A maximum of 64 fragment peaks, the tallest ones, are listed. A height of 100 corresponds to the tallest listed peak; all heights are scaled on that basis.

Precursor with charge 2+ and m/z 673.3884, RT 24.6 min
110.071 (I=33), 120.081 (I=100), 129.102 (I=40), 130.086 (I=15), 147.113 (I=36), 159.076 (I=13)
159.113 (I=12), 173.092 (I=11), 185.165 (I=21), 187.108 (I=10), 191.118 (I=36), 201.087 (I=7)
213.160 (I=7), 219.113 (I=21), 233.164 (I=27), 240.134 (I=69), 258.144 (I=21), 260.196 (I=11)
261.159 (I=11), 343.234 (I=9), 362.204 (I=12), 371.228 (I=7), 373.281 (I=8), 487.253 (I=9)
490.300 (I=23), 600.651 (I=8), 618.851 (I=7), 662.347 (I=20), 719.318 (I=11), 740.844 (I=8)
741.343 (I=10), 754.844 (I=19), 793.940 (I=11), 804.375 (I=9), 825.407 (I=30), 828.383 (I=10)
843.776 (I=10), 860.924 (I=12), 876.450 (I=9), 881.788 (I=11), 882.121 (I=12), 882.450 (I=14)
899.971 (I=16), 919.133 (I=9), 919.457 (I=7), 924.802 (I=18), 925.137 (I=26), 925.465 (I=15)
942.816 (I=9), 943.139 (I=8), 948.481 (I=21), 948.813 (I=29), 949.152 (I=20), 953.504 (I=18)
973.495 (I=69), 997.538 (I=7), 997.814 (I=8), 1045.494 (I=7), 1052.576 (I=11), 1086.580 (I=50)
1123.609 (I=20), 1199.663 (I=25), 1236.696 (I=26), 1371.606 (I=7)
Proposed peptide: SVTRTEALDLIK (fairly high, 90%)
Mods: none | Molecular formula: C58H104N16O20 | Precursor mass error: +0.7 ppm | Protein's organism: Akkermansia muciniphila | Order not fixed by the main ion series: S1-V2, T3-D9
Fragment annotation: y1-H2O at 129.102; y1-NH3 at 130.086; y1 at 147.113; a2 at 159.113; b2 at 187.108; y2 at 260.196; y3 at 373.281; b9(2+) at 487.253; b9 at 973.495; b10 at 1086.580; b11 at 1199.663
Probably co-isolated: ASVIFAEDTSRLNGTPDNHVLAVKYGDKGASK (5+), giving b2 at 159.076; b3 at 258.144; y4 at 362.204; b4 at 371.228; y5 at 490.300; y7 at 662.347; y8 at 825.407; y9 at 953.504; y10 at 1052.576; y11 at 1123.609; y12 at 1236.696

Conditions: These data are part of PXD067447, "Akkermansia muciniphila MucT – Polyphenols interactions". Species of origin: Akkermansia muciniphila ATCC BAA-835. The sample: strain: MucT (ATCC BAA-835); material: cells; medium: basal medium; treatment: vehicle control; time: 12 h. For digestion, trypsin was used. Spectra were acquired by HCD fragmentation; the instrument was Orbitrap Exploris 480.